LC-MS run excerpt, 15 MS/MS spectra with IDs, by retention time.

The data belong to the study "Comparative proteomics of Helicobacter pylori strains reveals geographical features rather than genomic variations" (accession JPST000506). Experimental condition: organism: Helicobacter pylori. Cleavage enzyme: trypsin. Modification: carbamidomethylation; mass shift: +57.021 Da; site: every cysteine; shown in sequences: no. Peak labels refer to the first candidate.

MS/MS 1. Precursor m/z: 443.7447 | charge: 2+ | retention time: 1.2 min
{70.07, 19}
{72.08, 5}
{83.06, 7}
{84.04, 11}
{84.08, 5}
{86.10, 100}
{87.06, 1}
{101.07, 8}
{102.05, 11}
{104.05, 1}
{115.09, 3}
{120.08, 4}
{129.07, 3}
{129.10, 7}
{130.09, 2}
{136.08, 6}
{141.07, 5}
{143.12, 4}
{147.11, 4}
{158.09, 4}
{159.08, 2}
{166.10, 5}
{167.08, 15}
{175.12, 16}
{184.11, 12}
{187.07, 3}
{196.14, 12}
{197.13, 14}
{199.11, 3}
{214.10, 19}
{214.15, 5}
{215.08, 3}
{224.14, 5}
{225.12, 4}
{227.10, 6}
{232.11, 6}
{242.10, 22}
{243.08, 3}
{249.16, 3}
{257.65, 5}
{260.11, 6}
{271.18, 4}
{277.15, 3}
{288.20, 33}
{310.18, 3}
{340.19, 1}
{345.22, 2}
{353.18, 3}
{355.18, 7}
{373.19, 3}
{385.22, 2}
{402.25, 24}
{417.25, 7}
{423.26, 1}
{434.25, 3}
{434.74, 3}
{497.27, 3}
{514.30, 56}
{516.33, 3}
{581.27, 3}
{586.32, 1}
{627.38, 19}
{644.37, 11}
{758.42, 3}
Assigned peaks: 175.12 (y1+), 288.20 (y2+), 417.25 (y3+), 514.30 (y4+), 257.65 (y4++), 627.38 (y5+), 758.42 (y6+), 260.11 (b2+), 373.19 (b3+), 158.09 (y1-NH3+), 271.18 (y2-NH3+), 497.27 (y4-NH3+), 242.10 (b2-H2O+), 243.08 (b2-NH3+), 355.18 (b3-H2O+), 581.27 (b5-H2O+), 101.07 (a1+), 232.11 (a2+), 434.74 (prec-H2O++), 199.11 (int. PE-CO), 227.10 (int. PE), 340.19 (int. LPE), 70.07 (imm(P)), 84.04 (imm(E-H2O)), 86.10 (imm(L/I)), 102.05 (imm(E)), 104.05 (imm(M))
Best hit: QMLPEIR 99%
Modifications: none
Monoisotopic mass: 885.4742 Da
Backbone bonds with an ion: 6 of 6

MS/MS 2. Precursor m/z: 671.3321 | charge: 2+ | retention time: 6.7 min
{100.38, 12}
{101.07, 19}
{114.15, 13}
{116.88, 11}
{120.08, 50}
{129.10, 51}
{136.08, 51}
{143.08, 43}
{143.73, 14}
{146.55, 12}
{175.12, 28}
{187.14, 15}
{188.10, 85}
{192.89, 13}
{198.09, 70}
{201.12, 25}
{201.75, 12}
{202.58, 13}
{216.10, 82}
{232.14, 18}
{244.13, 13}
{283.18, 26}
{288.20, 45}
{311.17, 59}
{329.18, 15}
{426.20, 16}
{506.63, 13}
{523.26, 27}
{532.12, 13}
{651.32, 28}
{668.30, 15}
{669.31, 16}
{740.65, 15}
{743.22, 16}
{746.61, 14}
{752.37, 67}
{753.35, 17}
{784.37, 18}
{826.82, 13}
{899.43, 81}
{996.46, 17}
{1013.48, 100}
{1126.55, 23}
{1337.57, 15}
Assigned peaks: 175.12 (y1+), 232.14 (y2+), 523.26 (y4+), 651.32 (y5+), 752.37 (y6+), 899.43 (y7+), 1013.48 (y8+), 1126.55 (y9+), 216.10 (b2+), 329.18 (b3+), 996.46 (y8-NH3+), 198.09 (b2-H2O+), 311.17 (b3-H2O+), 426.20 (b4-NH3+), 188.10 (a2+), 101.07 (imm(Q)), 120.08 (imm(F)), 136.08 (imm(Y))
Best hit: NTINFTQYQGR 99%
Modifications: none
Monoisotopic mass: 1340.6473 Da
Backbone bonds with an ion: 8 of 10

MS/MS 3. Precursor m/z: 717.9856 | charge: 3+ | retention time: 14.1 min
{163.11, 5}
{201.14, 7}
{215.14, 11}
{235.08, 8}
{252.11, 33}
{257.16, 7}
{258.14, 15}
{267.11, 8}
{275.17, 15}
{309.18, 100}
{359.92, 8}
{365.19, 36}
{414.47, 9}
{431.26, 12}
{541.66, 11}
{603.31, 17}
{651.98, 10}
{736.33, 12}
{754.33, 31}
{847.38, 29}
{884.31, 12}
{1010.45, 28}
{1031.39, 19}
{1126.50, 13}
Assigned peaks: 275.17 (y2+), 431.26 (y4+), 603.31 (y6+), 847.38 (y8+), 1010.45 (y9+), 252.11 (b2+), 365.19 (b3+), 754.33 (b7+), 257.16 (y2-H2O+), 258.14 (y2-NH3+), 235.08 (b2-NH3+), 736.33 (b7-H2O+)
Best hit: NHLACASLGSMYEDGDGVQK 90%
Modifications: only the fixed ones
Monoisotopic mass: 2150.9361 Da
Backbone bonds with an ion: 8 of 19
Protein match: Putative beta-lactamase HcpD (hcpD, O24968)

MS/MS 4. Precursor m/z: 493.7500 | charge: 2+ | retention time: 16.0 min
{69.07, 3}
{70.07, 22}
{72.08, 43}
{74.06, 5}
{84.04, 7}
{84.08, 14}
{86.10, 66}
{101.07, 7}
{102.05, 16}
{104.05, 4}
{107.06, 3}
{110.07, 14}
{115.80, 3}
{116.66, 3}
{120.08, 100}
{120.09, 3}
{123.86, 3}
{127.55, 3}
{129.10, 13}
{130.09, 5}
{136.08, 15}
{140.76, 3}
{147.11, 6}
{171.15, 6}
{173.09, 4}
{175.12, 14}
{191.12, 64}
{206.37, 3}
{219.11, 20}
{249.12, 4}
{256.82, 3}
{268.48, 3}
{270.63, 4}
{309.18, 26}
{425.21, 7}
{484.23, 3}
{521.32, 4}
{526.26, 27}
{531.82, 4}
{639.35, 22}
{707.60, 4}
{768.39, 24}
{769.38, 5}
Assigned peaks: 175.12 (y1+), 425.21 (y3+), 526.26 (y4+), 639.35 (y5+), 768.39 (y6+), 219.11 (b2+), 191.12 (a2+), 74.06 (imm(T)), 84.04 (imm(E-H2O)), 86.10 (imm(L/I)), 102.05 (imm(E)), 120.08 (imm(F)), 136.08 (imm(Y))
Best hit: AFEITSYR 98%
Modifications: none
Monoisotopic mass: 985.4869 Da
Backbone bonds with an ion: 5 of 7
Protein match: UvrABC system protein B (uvrB, P94846)

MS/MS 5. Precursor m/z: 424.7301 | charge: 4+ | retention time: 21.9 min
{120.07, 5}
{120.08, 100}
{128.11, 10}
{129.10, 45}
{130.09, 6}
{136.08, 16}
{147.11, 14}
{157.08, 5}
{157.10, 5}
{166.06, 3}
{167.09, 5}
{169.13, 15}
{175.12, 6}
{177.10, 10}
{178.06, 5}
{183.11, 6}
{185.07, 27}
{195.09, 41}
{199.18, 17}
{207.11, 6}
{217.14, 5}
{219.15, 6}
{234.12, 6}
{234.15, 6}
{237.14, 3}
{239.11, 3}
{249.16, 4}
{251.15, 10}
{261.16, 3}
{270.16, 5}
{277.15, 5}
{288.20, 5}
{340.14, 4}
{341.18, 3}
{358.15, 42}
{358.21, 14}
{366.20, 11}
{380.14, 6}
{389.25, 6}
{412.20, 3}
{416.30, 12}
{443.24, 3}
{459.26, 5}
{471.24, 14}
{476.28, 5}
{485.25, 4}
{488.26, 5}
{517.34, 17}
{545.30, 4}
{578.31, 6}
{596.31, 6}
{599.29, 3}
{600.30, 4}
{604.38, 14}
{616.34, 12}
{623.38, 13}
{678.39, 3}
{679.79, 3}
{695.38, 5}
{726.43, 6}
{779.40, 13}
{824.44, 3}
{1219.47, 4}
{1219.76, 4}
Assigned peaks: 147.11 (y1+), 261.16 (y2+), 358.21 (y3+), 459.26 (y4+), 596.31 (y5+), 695.38 (y6+), 195.09 (b2+), 358.15 (b3+), 471.24 (b4+), 599.29 (b5+), 129.10 (y1-H2O+), 130.09 (y1-NH3+), 341.18 (y3-NH3+), 578.31 (y5-H2O+), 824.44 (y7-H2O+), 340.14 (b3-H2O+), 167.09 (a2+), 443.24 (a4+), 157.10 (int. VG), 237.14 (int. VH), 239.11 (int. HT), 249.16 (int. YL-CO), 277.15 (int. YL), 485.25 (int. FVHT), 120.08 (imm(F)), 136.08 (imm(Y))
Best hit: GHYLQVGVFVHTPNK 99%
Modifications: none
Monoisotopic mass: 1694.8893 Da
Backbone bonds with an ion: 10 of 14

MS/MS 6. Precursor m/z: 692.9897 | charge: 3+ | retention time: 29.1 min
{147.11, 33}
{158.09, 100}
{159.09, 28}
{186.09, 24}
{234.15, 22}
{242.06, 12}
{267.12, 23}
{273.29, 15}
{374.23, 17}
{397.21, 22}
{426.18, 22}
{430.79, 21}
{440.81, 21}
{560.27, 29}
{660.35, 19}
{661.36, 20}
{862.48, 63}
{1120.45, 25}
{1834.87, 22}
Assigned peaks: 147.11 (y1+), 234.15 (y2+), 397.21 (y3+), 560.27 (y4+), 186.09 (b2+), 1120.45 (b9+), 158.09 (a2+)
Best hit: NAFEEREEDNALVYYSK 90%
Modifications: none
Monoisotopic mass: 2075.9436 Da
Backbone bonds with an ion: 6 of 16

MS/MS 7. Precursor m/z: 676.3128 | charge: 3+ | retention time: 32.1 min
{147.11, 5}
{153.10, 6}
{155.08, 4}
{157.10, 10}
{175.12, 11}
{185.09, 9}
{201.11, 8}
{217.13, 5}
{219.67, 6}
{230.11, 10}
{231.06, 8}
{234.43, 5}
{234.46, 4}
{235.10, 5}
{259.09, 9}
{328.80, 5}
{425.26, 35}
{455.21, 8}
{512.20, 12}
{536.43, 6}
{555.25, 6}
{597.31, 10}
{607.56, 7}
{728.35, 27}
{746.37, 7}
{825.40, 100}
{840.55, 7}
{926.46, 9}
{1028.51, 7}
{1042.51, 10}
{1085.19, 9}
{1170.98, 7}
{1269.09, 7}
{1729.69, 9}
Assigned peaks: 175.12 (y1+), 425.26 (y3+), 597.31 (y5+), 728.35 (y6+), 825.40 (y7+), 926.46 (y8+), 157.10 (b2+), 455.21 (y8-NH3++), 555.25 (b6-NH3+), 155.08 (int. GP), 185.09 (int. PS)
Best hit: VGNGPFPSEDTTPMGDHLR 90%
Modifications: none
Monoisotopic mass: 2025.9214 Da
Backbone bonds with an ion: 7 of 18
Protein match: Adenylosuccinate synthetase (purA, P56137)

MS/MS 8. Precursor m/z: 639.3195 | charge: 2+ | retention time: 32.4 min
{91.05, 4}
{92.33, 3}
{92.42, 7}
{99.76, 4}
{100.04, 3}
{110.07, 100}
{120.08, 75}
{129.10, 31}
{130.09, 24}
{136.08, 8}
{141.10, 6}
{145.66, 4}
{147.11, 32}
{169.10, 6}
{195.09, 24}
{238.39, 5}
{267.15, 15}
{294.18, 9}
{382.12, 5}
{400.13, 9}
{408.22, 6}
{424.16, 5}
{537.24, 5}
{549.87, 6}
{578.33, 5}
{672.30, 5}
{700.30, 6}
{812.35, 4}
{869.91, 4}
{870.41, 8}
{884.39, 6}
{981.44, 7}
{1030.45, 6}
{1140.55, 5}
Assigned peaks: 147.11 (y1+), 294.18 (y2+), 408.22 (y3+), 578.33 (y5+), 195.09 (b2+), 424.16 (b4+), 537.24 (b5+), 700.30 (b6+), 870.41 (b8+), 129.10 (y1-H2O+), 130.09 (y1-NH3+), 110.07 (imm(H)), 120.08 (imm(F)), 136.08 (imm(Y))
Best hit: HGNDLYGLNFK 99%
Modifications: none
Monoisotopic mass: 1276.6200 Da
Backbone bonds with an ion: 7 of 10

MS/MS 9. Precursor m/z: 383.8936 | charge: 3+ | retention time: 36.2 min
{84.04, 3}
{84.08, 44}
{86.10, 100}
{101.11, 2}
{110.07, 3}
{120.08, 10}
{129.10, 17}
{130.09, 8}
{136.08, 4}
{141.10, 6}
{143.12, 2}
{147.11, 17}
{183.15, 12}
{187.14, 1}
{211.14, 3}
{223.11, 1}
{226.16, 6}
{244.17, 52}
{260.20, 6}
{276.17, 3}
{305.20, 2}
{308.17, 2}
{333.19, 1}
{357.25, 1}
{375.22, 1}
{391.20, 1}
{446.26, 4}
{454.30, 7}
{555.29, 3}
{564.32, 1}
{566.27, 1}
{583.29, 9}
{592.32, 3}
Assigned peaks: 147.11 (y1+), 244.17 (y2+), 357.25 (y3+), 454.30 (y4+), 276.17 (b2+), 583.29 (b5+), 129.10 (y1-H2O+), 130.09 (y1-NH3+), 226.16 (y2-H2O+), 101.11 (a1+), 183.15 (int. IP-CO), 211.14 (int. IP), 84.08 (imm(K-NH3)), 86.10 (imm(L/I)), 120.08 (imm(F)), 136.08 (imm(Y))
Best hit: KFSYGIPIPK 99%
Modifications: none
Monoisotopic mass: 1148.6594 Da
Backbone bonds with an ion: 6 of 9
Protein match: Signal peptidase I (lepB, O25300)

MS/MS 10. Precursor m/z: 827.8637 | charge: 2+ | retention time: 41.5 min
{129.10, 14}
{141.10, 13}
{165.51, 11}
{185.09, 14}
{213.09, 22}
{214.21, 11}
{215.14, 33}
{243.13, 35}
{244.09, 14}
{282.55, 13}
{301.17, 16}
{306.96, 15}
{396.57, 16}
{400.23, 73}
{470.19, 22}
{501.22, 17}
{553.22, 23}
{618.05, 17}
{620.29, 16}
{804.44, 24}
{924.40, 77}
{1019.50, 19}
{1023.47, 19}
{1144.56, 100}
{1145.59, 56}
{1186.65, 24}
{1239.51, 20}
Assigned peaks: 924.40 (y8+), 1023.47 (y9+), 243.13 (b2+), 501.22 (b4+), 129.10 (y1-H2O+), 215.14 (a2+)
Best hit: LEEEMVSMSEDEVK 90%
Modifications: none
Monoisotopic mass: 1653.7114 Da
Backbone bonds with an ion: 4 of 13
Protein match: Ribosome-binding ATPase YchF (ychF, A0A1Q9J8R5)

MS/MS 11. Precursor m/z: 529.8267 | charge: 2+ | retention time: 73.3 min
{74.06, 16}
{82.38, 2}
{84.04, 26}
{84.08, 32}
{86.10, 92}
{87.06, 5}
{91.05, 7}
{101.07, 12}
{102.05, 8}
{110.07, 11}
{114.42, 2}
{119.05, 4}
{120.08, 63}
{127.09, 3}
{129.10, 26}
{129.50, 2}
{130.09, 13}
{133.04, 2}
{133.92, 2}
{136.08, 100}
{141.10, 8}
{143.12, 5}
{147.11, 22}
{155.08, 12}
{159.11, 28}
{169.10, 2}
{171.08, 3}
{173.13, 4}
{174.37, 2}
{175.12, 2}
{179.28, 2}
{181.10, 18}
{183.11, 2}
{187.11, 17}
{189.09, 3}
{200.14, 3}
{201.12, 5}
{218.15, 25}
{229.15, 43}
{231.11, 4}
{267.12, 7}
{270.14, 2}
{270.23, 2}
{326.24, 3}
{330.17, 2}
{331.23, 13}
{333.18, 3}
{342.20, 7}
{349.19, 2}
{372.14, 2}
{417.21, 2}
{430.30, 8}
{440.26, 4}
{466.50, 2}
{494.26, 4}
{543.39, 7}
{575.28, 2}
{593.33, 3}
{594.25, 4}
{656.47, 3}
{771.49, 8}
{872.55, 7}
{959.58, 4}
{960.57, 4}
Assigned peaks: 147.11 (y1+), 218.15 (y2+), 331.23 (y3+), 430.30 (y4+), 543.39 (y5+), 656.47 (y6+), 771.49 (y7+), 872.55 (y8+), 959.58 (y9+), 187.11 (b2+), 129.10 (y1-H2O+), 130.09 (y1-NH3+), 200.14 (y2-H2O+), 201.12 (y2-NH3+), 169.10 (b2-H2O+), 270.14 (b3-H2O+), 159.11 (a2+), 326.24 (int. LLV), 330.17 (int. TDL), 342.20 (int. DLL), 74.06 (imm(T)), 84.08 (imm(K-NH3)), 86.10 (imm(L/I))
Best hit: VSTDLLVLAK 99%
Modifications: none
Monoisotopic mass: 1057.6383 Da
Backbone bonds with an ion: 9 of 9
Protein match: Formyltetrahydrofolate deformylase (purU, A0ABD6HJC3)

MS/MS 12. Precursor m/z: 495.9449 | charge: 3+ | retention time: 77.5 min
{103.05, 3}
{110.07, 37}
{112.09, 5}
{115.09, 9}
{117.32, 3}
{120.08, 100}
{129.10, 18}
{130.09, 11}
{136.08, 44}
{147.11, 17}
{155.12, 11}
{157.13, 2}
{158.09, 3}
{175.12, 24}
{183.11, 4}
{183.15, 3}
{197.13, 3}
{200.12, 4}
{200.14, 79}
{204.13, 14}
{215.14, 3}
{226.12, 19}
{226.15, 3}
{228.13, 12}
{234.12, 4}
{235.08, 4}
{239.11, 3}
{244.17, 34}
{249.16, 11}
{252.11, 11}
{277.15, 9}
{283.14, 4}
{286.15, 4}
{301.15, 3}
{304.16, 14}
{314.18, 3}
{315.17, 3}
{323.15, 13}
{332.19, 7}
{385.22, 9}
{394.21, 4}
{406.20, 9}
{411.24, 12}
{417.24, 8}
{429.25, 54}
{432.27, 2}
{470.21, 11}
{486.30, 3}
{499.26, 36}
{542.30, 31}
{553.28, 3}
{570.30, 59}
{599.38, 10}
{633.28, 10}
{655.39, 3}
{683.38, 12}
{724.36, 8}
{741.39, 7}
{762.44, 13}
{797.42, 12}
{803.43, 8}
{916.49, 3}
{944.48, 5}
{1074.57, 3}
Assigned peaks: 147.11 (y1+), 204.13 (y2+), 332.19 (y3+), 429.25 (y4+), 803.43 (y7+), 385.22 (b3+), 499.26 (b4+), 570.30 (b5+), 683.38 (b6+), 797.42 (b7+), 944.48 (b8+), 129.10 (y1-H2O+), 130.09 (y1-NH3+), 314.18 (y3-H2O+), 315.17 (y3-NH3+), 411.24 (y4-H2O+), 542.30 (a5+), 655.39 (a6+), 916.49 (a8+), 283.14 (int. PQG), 112.09 (imm(R-NH3)), 120.08 (imm(F))
Best hit: RLDNALNFLPQGK 99%
Modifications: none
Monoisotopic mass: 1484.8100 Da
Backbone bonds with an ion: 10 of 12

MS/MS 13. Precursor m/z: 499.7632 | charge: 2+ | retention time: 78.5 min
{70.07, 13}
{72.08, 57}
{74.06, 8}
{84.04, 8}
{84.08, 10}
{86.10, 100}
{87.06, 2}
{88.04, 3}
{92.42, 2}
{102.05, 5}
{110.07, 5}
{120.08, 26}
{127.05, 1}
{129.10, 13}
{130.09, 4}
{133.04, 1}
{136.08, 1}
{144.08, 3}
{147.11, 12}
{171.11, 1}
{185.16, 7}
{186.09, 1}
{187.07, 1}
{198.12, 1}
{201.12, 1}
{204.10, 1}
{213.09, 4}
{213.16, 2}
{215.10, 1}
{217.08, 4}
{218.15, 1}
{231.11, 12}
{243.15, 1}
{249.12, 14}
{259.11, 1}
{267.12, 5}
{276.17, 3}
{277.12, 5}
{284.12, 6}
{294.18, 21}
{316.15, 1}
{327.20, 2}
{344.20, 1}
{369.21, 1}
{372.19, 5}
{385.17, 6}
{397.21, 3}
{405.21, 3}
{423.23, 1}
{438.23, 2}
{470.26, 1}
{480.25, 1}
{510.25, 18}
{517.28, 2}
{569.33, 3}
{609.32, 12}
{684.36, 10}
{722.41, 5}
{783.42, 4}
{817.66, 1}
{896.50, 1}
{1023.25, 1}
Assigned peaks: 147.11 (y1+), 294.18 (y2+), 423.23 (y3+), 510.25 (y4+), 609.32 (y5+), 722.41 (y6+), 277.12 (b2+), 129.10 (y1-H2O+), 130.09 (y1-NH3+), 276.17 (y2-H2O+), 405.21 (y3-H2O+), 259.11 (b2-H2O+), 372.19 (b3-H2O+), 102.05 (a1+), 249.12 (a2+), 185.16 (int. LV-CO), 213.16 (int. LV), 217.08 (int. SE), 316.15 (int. VSE), 72.08 (imm(V)), 84.04 (imm(E-H2O)), 84.08 (imm(K-NH3)), 86.10 (imm(L/I)), 120.08 (imm(F))
Best hit: EFLVSEFK 99%
Modifications: none
Monoisotopic mass: 997.5120 Da
Backbone bonds with an ion: 6 of 7
Protein match: Aminodeoxyfutalosine nucleosidase (mtnN, O24915)

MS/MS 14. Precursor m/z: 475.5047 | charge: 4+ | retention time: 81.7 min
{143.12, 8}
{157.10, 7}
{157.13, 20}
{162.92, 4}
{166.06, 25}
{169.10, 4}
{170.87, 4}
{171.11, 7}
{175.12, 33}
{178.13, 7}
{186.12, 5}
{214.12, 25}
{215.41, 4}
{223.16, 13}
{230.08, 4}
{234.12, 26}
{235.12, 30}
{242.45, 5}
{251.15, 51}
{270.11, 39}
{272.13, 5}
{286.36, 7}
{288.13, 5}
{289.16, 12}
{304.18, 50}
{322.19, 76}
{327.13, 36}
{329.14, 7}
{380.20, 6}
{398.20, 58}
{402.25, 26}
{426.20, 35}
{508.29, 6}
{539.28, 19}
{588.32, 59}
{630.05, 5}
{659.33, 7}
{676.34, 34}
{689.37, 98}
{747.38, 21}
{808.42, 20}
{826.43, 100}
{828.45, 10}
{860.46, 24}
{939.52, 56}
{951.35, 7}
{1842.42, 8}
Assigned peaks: 175.12 (y1+), 289.16 (y2+), 402.25 (y3+), 588.32 (y4+), 826.43 (y6+), 939.52 (y7+), 214.12 (b3+), 689.37 (b8+), 808.42 (y6-H2O+), 186.12 (a3+), 230.08 (int. GDG), 270.11 (int. PGD), 322.19 (int. ALH), 327.13 (int. PGDG), 426.20 (int. PGDGV), 539.28 (int. PGDGVI)
Best hit: GGVALHPGDGVIHTWLNR 90%
Modifications: none
Monoisotopic mass: 1897.9911 Da
Backbone bonds with an ion: 8 of 17
Protein match: Aconitate hydratase B (acnB, P56418)

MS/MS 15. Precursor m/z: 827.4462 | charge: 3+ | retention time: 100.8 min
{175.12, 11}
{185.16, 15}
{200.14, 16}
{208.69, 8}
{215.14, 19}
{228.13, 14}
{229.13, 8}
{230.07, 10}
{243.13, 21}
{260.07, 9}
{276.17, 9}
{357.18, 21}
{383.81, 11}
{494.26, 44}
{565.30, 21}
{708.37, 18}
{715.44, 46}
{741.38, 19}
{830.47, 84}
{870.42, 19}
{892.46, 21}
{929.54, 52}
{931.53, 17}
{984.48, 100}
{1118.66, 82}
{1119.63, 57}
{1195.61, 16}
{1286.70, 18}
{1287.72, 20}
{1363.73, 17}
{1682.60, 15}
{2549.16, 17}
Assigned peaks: 175.12 (y1+), 715.44 (y7+), 830.47 (y8+), 929.54 (y9+), 1286.70 (y12+), 741.38 (b6+), 870.42 (b7+), 984.48 (b8+), 229.13 (y2-NH3+), 200.14 (int. LN-CO), 215.14 (int. EL-CO), 228.13 (int. LN), 230.07 (int. ND), 243.13 (int. EL), 357.18 (int. LNE)
Best hit: RLNELDENPINDKVDGVSLLAR 90%
Modifications: none
Monoisotopic mass: 2479.3031 Da
Backbone bonds with an ion: 8 of 21